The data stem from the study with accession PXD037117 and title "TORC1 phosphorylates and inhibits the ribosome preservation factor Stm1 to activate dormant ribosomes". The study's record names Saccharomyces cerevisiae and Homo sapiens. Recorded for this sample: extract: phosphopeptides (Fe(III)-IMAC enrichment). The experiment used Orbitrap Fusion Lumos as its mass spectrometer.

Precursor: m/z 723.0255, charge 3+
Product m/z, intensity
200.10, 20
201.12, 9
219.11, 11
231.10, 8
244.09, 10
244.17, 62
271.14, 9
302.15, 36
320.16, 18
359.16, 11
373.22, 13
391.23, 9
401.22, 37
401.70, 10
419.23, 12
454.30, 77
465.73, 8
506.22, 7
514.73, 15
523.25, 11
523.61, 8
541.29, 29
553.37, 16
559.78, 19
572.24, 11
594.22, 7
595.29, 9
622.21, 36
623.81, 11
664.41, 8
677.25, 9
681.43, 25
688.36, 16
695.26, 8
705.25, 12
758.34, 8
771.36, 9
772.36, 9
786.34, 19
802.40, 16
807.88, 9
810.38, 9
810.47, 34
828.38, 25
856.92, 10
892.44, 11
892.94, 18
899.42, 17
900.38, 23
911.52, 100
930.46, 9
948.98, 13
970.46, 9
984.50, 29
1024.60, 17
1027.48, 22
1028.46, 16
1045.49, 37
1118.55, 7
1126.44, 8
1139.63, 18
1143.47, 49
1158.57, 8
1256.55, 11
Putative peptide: ARLS[Phospho]MFNQDITEQVPLPK (0.99)
Chemical formula: C92H152N25O31PS
Monoisotopic mass: 2166.0544 Da
Error: +0.1 ppm
Intensity explained: 56%
Cleavages seen: 10 of 17
Measured neutral mass: 2166.055 Da
Residues the ladder does not order: A1-F6, P15-L16, P17-K18
Peak labels:
  231.10 TE internal
  244.09 QD internal
  244.17 y2+
  359.16 TEQ internal
  401.70 b7-H3PO4++
  454.30 y4+
  465.73 b8-H3PO4++
  523.25 b9-H3PO4++
  541.29 b5-H3PO4+
  553.37 y5+
  572.24 b9++
  664.41 y6-NH3+
  681.43 y6+
  688.36 b6-H3PO4+
  758.34 a6+
  786.34 b6+
  802.40 b7-H3PO4+
  810.47 y7+
  856.92 b15-H3PO4++
  900.38 b7+
  911.52 y8+
  930.46 b8-H3PO4+
  1024.60 y9+
  1045.49 b9-H3PO4+
  1126.44 b9-NH3+
  1139.63 y10+
  1143.47 b9+
  1158.57 b10-H3PO4+
  1256.55 b10+